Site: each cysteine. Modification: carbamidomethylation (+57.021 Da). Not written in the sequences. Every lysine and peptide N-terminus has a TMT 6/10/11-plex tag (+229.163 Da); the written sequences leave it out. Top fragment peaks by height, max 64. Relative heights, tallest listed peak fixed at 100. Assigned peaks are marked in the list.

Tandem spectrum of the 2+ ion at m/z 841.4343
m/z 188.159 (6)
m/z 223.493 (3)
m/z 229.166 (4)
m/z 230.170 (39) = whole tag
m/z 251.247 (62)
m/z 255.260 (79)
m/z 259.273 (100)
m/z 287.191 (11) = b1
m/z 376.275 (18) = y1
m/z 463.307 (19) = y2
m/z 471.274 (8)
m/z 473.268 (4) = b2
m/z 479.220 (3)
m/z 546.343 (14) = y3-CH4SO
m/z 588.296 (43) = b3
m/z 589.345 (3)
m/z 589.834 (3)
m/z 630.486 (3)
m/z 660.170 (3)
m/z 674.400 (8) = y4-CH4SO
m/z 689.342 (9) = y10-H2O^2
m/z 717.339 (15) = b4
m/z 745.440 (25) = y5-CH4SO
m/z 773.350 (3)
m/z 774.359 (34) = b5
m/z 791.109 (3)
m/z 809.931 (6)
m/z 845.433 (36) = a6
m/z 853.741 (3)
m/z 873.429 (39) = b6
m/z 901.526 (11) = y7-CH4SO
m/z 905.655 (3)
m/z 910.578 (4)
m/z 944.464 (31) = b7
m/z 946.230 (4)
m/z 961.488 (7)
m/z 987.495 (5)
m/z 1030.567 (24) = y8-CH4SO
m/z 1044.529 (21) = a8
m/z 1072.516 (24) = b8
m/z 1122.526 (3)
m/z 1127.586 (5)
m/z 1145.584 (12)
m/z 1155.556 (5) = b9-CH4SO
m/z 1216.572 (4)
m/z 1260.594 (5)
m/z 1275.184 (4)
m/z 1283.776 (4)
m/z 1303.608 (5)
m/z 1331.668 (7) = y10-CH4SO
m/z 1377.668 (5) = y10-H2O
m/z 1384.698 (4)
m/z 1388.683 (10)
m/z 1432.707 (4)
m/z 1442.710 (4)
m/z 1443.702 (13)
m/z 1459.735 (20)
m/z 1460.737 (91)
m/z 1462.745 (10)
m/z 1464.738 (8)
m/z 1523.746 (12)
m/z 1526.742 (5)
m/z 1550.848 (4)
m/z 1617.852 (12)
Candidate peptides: {"GWDEGVAQM[+15.9949]SK": "confident"}
Theoretical neutral mass: 1680.8547 Da; Error: -0.4 ppm; Intensity explained: 44%; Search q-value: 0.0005; Protein: peptidylprolyl isomerase (MGAL_10B090571, A0A8B6EBJ6); Species: Mytilus galloprovincialis; Order not shown by the fragments: none

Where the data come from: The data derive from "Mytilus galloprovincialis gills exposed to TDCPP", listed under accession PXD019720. Sampled organism(s): Mytilus galloprovincialis. The sample: run type: fraction series; material: gills; mixed conditions: control, solvent control (acetone) and TDCPP 10 µg/L at 7 and 28 days; extract: high pH reversed-phase peptide fraction; fraction: fraction 4. Proteins were proteolysed with trypsin. The instrument was LTQ Orbitrap Elite.